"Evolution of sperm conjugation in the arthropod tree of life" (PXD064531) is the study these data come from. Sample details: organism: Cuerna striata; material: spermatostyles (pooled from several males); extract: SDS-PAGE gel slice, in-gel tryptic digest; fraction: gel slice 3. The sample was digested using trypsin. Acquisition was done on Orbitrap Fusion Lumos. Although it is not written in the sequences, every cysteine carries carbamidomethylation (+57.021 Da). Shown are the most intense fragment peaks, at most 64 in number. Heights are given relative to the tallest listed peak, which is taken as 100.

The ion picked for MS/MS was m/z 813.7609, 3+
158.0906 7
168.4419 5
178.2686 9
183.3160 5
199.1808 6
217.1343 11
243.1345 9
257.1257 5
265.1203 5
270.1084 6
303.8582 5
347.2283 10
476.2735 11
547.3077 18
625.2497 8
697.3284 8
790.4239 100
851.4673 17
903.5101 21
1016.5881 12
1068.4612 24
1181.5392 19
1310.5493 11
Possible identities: {"LSFGYEQENIELLLGSVAESLK": 0.90}
Molecular formula: C110H175N25O37
Calculated monoisotopic mass: 2438.2581 Da
Mass error: +1.1 ppm
Intensity explained: 69%
Observed mass: 2438.261 Da
Residues the ladder does not order: L1-E6, Q7-N9, E11-L12, G15-V17, S20-K22
Peak identities:
* 243.13 = IE internal
* 347.23 = y3
* 476.27 = y4
* 547.31 = y5
* 697.33 = b6
* 790.42 = y8
* 903.51 = y9
* 1016.59 = y10
* 1068.46 = b9
* 1181.54 = b10